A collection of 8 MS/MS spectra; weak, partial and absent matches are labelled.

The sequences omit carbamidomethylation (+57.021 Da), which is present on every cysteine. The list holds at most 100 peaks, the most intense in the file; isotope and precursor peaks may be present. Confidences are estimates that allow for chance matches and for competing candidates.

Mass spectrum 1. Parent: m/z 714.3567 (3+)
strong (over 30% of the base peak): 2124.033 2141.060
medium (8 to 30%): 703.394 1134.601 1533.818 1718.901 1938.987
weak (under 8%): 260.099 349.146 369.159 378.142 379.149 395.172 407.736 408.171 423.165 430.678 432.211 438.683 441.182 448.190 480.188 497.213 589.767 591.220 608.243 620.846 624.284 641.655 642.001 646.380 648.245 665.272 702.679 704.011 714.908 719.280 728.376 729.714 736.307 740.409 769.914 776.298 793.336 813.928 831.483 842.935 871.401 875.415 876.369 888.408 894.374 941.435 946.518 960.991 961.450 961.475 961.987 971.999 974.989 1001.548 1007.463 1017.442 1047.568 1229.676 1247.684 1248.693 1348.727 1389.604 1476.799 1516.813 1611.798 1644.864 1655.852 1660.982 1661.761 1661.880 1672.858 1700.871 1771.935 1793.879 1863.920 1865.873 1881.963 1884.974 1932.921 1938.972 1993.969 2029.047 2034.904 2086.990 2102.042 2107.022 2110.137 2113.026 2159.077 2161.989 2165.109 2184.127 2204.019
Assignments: no assignments
Likeliest peptide: unknown
Neutral mass: 2140.048 Da

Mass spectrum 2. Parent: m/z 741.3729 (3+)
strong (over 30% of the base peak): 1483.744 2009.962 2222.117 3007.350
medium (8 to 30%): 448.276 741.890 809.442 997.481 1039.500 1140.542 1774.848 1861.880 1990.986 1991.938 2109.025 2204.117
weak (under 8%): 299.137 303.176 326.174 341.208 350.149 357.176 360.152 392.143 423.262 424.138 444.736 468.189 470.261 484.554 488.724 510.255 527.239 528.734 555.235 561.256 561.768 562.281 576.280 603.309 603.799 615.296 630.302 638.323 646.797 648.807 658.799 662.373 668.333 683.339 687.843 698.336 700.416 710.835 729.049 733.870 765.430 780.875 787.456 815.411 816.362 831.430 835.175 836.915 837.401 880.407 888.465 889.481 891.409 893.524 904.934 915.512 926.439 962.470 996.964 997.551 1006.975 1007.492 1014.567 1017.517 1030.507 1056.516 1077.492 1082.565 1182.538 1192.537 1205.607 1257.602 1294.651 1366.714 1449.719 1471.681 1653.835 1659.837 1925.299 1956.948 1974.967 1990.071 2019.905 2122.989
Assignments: no assignments
Likeliest peptide: none found
Neutral mass: 2221.097 Da

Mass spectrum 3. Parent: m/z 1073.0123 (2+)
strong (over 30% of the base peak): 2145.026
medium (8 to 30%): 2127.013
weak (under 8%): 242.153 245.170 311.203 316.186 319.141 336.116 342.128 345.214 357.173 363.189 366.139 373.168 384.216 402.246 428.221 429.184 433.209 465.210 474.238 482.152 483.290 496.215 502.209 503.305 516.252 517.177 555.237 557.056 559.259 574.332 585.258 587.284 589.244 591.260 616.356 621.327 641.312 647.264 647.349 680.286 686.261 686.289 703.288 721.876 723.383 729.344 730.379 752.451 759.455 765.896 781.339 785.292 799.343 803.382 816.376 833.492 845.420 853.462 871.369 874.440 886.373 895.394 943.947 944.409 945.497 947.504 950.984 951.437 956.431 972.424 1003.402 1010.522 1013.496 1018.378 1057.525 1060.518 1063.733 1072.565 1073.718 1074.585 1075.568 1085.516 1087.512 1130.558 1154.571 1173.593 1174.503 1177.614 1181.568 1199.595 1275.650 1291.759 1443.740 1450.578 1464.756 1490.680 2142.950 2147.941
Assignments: y3 (345.214) | b3 (373.168) | b4 (502.209) | b5 (589.244) | b6-NH3 (686.261) | b6 (703.288) | y14^2 (721.876) | b8 (871.369) | y8 (874.440) | y9 (945.497) | y18^2 (950.984) | b18^2 (951.437) | b9 (972.424) | a10 (1057.525) | y10 (1060.518) | b10 (1085.516) | y11 (1173.593) | precursor (2145.026)
Likeliest peptide: EDKESNPATIN[+0.9840]AATELDTPK (fairly confident)
Modifications: deamidation on N11 | Protein's organism: Homo sapiens | Neutral mass: 2144.010 Da

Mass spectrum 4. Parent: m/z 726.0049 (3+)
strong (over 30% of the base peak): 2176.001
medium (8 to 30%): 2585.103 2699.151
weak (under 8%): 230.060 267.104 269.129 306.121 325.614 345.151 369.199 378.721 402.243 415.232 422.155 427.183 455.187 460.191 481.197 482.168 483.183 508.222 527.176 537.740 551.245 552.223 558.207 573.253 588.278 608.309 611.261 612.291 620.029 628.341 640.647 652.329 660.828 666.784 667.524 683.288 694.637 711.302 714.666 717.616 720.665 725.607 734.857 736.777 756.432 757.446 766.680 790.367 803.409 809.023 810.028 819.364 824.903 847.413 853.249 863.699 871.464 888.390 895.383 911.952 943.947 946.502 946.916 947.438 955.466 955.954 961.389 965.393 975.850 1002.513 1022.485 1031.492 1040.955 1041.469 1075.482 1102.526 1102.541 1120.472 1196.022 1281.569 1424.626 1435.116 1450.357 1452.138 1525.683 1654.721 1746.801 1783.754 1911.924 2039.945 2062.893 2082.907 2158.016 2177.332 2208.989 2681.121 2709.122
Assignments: y6^2 (378.721) | y3 (402.243) | a4 (455.187) | b8^2 (481.197) | b4 (483.183) | b9^2 (537.740) | b10^2 (573.253) | y10^2 (608.309) | y5 (628.341) | y6 (756.432) | y14^2 (847.413) | y7 (871.464) | b8 (961.389) | y8 (1031.492) | y9 (1102.526) | precursor (2176.001)
Likeliest peptide: HESEN[+0.9840]LYSIACDKPQ[+0.9840]QVR (tentative) / HESEN[+0.9840]LYSIACDKPQQ[+0.9840]VR (tentative)
The doubt is over which residue is modified.
Protein's organism: Homo sapiens | Neutral mass: 2174.993 Da

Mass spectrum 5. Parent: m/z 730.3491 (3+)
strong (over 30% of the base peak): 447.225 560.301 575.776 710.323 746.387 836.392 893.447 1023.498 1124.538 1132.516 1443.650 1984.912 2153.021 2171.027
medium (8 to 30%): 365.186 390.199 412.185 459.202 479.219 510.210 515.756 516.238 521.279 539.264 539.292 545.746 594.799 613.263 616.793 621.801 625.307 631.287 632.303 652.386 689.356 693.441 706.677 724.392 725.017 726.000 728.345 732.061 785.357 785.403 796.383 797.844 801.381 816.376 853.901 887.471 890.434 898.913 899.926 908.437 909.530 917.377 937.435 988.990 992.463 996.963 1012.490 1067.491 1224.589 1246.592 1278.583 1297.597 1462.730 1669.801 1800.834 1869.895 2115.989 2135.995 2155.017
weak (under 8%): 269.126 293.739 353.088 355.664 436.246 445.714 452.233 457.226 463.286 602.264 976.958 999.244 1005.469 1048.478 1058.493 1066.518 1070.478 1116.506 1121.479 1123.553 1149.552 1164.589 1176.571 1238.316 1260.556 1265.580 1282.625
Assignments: b7-H2O^2 (355.664) | y6-NH3^2 (365.186) | y3 (390.199) | b9-H2O^2 (445.714) | y4 (447.225) | b5-H2O (510.210) | y5 (560.301) | y11-H2O^2 (632.303) | b7-H2O (710.323) | b7 (728.345) | y6 (746.387) | b9-H2O (890.434) | y7 (893.447) | y16^2 (899.926) | b9 (908.437) | y8-NH3 (1005.469) | b11-H2O (1048.478) | b11 (1066.518) | y9 (1123.553) | b12-H2O (1149.552) | y10 (1224.589) | b13-H2O (1278.583) | b14 (1443.650)
Likeliest peptide: EGFGHLSPT[-18.0106]GTTEFWLGNEK (tentative) / EGFGHLSPTGT[-18.0106]TEFWLGNEK (doubtful) / EGFGHLS[-18.0106]PTGTTEFWLGNEK (doubtful)
The doubt is over which residue is modified.
Neutral mass: 2188.025 Da

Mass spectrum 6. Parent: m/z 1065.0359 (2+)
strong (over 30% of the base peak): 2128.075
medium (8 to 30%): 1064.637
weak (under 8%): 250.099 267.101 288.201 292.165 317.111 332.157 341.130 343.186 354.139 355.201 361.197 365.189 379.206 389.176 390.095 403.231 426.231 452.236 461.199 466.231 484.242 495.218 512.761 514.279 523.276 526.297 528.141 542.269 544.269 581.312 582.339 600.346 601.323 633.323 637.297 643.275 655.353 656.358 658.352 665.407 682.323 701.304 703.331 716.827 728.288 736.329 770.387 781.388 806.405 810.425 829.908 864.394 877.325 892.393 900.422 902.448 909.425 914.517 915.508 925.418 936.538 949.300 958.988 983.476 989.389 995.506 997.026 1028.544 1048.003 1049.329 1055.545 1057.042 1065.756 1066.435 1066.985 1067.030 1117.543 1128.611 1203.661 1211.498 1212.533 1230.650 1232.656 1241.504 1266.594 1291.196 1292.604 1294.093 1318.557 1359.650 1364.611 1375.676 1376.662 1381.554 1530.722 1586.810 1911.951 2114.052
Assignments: y2 (288.201) | b3-H2O (361.197) | b3 (379.206) | a4 (514.279) | b4 (542.269) | y5-H2O (582.339) | y5 (600.346) | b5 (655.353) | b5 13C (656.358) | b6 (770.387) | y8 (914.517) | precursor-H2O^2 (1055.545) | y10 (1128.611) | y14 (1586.810)
Likeliest peptide: HQLYIDETVN[+0.9840]SNIPTNLR isolated at M+1 (doubtful) / HQLYIDETVNSN[+0.9840]IPTNLR isolated at M+1 (doubtful)
Neutral mass: 2128.057 Da (M+1 peak)

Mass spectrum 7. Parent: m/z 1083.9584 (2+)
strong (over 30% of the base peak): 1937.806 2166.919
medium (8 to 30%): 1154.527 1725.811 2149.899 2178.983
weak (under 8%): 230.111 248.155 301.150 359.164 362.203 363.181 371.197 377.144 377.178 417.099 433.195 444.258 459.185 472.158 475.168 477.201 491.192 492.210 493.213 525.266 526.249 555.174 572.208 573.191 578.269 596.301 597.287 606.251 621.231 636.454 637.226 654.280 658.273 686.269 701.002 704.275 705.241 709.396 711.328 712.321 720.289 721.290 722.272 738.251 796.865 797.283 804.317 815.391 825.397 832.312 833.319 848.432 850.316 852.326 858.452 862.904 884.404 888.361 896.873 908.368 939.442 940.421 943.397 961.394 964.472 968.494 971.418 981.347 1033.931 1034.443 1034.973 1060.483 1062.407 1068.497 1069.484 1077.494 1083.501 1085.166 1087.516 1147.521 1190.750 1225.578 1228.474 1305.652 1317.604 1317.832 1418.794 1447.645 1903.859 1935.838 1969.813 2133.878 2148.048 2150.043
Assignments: b2 (230.111) | y3 (362.203) | internal FN[+0.9840]N (377.144) | b3 (377.178) | b4 (492.210) | y4 (525.266) | y5 (596.301) | b5 (606.251) | y6 (711.328) | b6 (721.290) | b7-H2O (832.312) | b7 (850.316) | y8 (939.442) | y10 (1154.527) | b10 (1228.474) | y11 (1317.604) | y16 (1937.806) | precursor (2166.919)
Likeliest peptide: TQFN[+0.9840]NN[+0.9840]EYSQDLDAYNTK (fairly confident) / TQFNN[+0.9840]N[+0.9840]EYSQDLDAYNTK (doubtful)
The doubt is over which residue is modified.
Modifications: deamidation on N4 and deamidation on N6 | Protein's organism: Homo sapiens | Neutral mass: 2165.902 Da

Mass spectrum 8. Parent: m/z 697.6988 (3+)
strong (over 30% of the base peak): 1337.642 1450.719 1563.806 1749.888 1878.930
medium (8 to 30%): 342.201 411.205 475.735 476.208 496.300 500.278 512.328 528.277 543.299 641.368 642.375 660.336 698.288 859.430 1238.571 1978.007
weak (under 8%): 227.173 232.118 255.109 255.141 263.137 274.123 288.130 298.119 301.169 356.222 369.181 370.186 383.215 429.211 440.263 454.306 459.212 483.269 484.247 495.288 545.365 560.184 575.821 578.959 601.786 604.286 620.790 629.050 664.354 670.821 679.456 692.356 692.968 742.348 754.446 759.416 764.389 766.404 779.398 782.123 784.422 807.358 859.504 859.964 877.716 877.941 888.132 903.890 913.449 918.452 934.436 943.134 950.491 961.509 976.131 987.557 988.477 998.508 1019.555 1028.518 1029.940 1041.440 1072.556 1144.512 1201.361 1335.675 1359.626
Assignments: internal II (227.173) | y2-NH3 (255.109) | b3 (342.201) | y3 (369.181) | internal EWI-H2O (411.205) | internal EWI (429.211) | internal IIVQ (454.306) | y9^2 (475.735) | b4 (528.277) | b5 (641.368) | y6-NH3 (664.354) | b6 (754.446) | y9 (950.491) | y11 (1238.571) | y12 (1337.642) | y13 (1450.719) | y14 (1563.806) | y15 (1749.888) | y16 (1878.930) | y17 (1978.007)
Likeliest peptide: LVEWIIVQCGPDVGRPD[-18.0106]R (leaning) / LVEWIIVQCGPD[-18.0106]VGRPDR (doubtful)
The doubt is over which residue is modified.
Protein's organism: Homo sapiens | Neutral mass: 2090.075 Da

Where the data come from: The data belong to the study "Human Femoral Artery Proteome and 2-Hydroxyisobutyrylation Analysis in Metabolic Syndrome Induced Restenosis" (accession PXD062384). Sampled organism(s): Homo sapiens. The proteins had been digested by trypsin. Tandem mass spectra were obtained on timsTOF Pro. Peaks come from MaxQuant's processed lists, in which most multiply charged fragments are given as 1+.